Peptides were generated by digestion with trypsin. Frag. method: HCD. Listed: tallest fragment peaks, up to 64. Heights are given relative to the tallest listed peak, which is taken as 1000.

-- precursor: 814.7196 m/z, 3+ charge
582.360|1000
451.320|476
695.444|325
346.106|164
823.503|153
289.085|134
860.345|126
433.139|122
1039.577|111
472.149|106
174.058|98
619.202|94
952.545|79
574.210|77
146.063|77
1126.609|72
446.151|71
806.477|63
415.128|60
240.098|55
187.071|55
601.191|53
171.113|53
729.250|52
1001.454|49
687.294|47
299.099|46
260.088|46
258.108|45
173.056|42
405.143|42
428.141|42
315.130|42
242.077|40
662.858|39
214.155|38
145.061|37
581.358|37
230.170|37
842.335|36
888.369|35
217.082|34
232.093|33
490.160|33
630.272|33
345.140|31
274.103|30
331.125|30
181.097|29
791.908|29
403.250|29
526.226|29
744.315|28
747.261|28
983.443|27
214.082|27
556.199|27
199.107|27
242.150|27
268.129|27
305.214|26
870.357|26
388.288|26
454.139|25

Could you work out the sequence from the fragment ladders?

Converting the precursor at m/z 814.7196 (3+) to neutral mass gives 2441.137 Da.

y ladder, read from the C-terminal end, beginning with water plus a proton (19.018):
y1 451.320: +432.302 = K(+304.21)
y2 582.360: +131.040 = M
y3 695.444: +113.084 = L/I
y4 823.503: +128.059 = Q
y5 952.545: +129.042 = E
y6 1039.577: +87.032 = S
y7 1126.609: +87.032 = S
From the last y ion to the intact peptide (MH+): 1315.54 = unidentified residues

b ions read from the N-terminal end; the starting point is a proton (1.007):
b1 174.058: +173.051 = M with the terminal +42.01
b2 289.085: +115.027 = D
b3 346.106: +57.021 = G
b4 433.139: +87.033 = S
b5 490.160: +57.021 = G
b6 619.202: +129.042 = E
b7 747.261: +128.059 = Q
b8 860.345: +113.084 = L/I

Between the cleavages of b 860.345 and y 1126.609, by the precursor mass: 456.20 = unidentified residues

These singly charged ions give only part of the sequence: [Acetyl]-MDGSGEQL[456.20 Da]SSEQLMK[TMTpro]. Mass does not tell L from I, so L stands for either.

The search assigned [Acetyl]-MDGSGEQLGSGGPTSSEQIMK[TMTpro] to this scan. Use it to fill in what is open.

Gap 456.20 -> GSGGPT (456.197)
The peptide's calculated mass is 2441.137 Da.

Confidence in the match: very high
Annotation: internal GS at 145.06, a1+ at 146.06, internal LG at 171.11, internal DG at 173.06, b1+ at 174.06, internal PT-H2O at 181.10, internal GE at 187.07, internal PT at 199.11, internal QL-CO at 214.16, internal SE at 217.08, internal EQ-H2O at 240.10, internal DGS-H2O at 242.08, internal QL at 242.15, internal EQ at 258.11, internal DGS at 260.09, internal SGE at 274.10, b2+ at 289.09, whole tag at 305.21, internal GEQ at 315.13, internal GSGE at 331.13, internal SEQ at 345.14, b3+ at 346.11, a4+ at 405.14, b4-H2O+ at 415.13, b4+ at 433.14, y1+ at 451.32, b5-H2O+ at 472.15, b5+ at 490.16, y2+ at 582.36, b6-H2O+ at 601.19, b6+ at 619.20, internal PTSSEQ at 630.27, y9++ at 662.86, y3+ at 695.44, b7-H2O+ at 729.25, b7+ at 747.26, y13++ at 791.91, y4-NH3+ at 806.48, y4+ at 823.50, b8-H2O+ at 842.34, b8+ at 860.35, y5+ at 952.55, y6+ at 1039.58, y7+ at 1126.61